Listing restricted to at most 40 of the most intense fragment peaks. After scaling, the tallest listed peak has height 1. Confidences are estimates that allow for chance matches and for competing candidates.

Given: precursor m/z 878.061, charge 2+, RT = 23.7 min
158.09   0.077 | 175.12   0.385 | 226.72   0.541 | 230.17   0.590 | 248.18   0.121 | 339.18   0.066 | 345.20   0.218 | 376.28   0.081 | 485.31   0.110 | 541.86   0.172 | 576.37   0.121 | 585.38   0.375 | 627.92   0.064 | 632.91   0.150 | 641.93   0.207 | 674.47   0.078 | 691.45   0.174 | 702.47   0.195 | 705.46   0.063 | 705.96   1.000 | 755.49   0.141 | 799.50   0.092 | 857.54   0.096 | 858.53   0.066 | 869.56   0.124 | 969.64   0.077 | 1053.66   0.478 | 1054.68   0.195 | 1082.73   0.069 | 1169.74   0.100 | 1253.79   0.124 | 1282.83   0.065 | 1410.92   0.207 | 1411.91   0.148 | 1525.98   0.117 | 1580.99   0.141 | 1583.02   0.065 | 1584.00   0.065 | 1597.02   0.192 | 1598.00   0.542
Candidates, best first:
#1 (tmt)-DK(tmt)PVALSIVQAR, probability 99%
Calculated monoisotopic mass: 1754.0820 Da | Bonds covered: 11 of 11 | Neutral mass: 1754.107 Da | Order not shown by the fragments: none
Annotated peaks:
  175.12 y1
  857.54 y8
  1053.66 y10
  1410.92 y11
  705.96 y11^2
  345.20 b1
  702.47 b2
  799.50 b3
  969.64 b5
  1082.73 b6
  541.86 b6^2
  1169.74 b7
  585.38 b7^2
  1282.83 b8
  641.93 b8^2
  691.45 b9^2
  755.49 b10^2
  1580.99 b11
  158.09 y1-17
  576.37 b7-18^2
  632.91 b8-18^2
  674.47 a2
  869.56 p-17^2
  230.17 cleaved tag
  858.53 y8 13C
  1054.68 y10 13C
  1411.91 y11 13C

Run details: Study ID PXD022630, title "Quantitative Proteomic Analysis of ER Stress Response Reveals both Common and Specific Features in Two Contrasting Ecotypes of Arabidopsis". This one is from Arabidopsis thaliana. Experimental condition: material: whole seedlings. Proteins were proteolysed with trypsin. For these measurements the instrument was Q Exactive and fragmentation was done by HCD.